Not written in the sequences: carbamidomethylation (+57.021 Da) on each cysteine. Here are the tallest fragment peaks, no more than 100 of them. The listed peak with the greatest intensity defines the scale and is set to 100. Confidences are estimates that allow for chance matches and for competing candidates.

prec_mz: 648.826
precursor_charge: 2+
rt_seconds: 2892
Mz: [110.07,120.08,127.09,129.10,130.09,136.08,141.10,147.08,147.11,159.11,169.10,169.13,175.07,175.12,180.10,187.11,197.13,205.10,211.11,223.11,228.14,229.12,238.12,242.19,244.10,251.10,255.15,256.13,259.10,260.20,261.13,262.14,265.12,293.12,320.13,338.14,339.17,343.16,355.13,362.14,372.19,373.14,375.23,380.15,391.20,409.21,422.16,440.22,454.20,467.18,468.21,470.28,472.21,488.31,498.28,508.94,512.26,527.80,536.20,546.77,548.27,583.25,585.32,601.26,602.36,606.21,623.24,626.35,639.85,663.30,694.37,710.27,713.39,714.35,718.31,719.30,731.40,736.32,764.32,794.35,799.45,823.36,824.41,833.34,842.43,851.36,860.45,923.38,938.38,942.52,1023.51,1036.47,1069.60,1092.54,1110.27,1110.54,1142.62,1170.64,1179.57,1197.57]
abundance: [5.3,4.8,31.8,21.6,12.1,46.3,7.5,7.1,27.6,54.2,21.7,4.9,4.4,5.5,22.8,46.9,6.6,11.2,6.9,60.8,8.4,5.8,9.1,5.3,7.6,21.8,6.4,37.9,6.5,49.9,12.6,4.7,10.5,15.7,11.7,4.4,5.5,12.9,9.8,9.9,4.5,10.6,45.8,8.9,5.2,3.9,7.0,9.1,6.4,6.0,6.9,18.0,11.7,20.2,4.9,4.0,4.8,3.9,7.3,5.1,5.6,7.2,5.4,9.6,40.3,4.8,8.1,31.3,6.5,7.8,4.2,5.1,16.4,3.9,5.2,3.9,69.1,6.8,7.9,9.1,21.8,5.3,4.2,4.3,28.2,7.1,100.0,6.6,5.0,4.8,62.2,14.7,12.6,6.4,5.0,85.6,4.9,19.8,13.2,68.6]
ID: VSSYEENIDLK 99%
PTMs: none
Calculated mass: 1295.6245 Da
Matched intensity: 71%
Bond coverage: 10 of 10
Measured neutral mass: 1295.637 Da
Residues the ladder does not order: none
Peak identities:
860.45,y7
1110.54,y9
731.40,y6
1197.57,y10
1023.51,y8
223.11,int SY-CO
159.11,a2
260.20,y2
187.11,b2
136.08,Y immonium
375.23,y3
602.36,y5
256.13,b3-H2O
842.43,y7-H2O
147.11,y1
251.10,int SY
169.10,b2-H2O
129.10,y1-H2O
488.31,y4
713.39,y6-H2O
293.12,int YE
1179.57,y10-H2O
343.16,int NID
130.09,y1-NH3
320.13,int SSY-H2O
472.21,int ENID
373.14,int EEN
265.12,int YE-CO
362.14,int SYE-H2O
355.13,int EEN-H2O
380.15,int SYE
228.14,int NI
244.10,int EN
536.20,int YEEN
147.08,int SS-CO
422.16,int YEE
259.10,int EE
1092.54,y9-H2O
467.18,int SSYE
229.12,int ID
242.19,y2-H2O
546.77,y9-H2O^2+
512.26,y8^2+
338.14,int SSY
175.07,int SS
Looks chimeric with: LM(+15.99)IEMDGTENK [z=2] - b2 261.13, y5 548.27, y6 663.30, y7 794.35, y8 923.38, y9 1036.47

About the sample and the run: Protein cleavage by trypsin. Spectra from Orbitrap Fusion Lumos, fragmentation method HCD.